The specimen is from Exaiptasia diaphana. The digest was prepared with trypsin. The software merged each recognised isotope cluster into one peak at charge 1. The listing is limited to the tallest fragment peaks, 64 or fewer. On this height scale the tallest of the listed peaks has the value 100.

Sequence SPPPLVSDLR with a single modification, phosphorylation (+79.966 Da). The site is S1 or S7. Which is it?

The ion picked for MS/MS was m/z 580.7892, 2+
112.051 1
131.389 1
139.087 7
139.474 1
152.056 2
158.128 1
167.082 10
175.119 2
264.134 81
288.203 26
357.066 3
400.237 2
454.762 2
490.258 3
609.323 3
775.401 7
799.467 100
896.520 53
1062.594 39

Checked against y4 at 490.258, y7 at 799.467 and y8 at 896.520: S1 fits, no fit for S7. site: S1 | peptide: S[Phospho]PPPLVSDLR.

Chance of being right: 99%
Fragment ions: 799.467 is y7 | 264.134 is b3-H3PO4 | 896.520 is y8 | 288.203 is y2 | 167.082 is b2-H3PO4 | 775.401 is b8-H3PO4 | 609.323 is int(PPLVSD) | 490.258 is y4 | 400.237 is y7++ | 175.119 is y1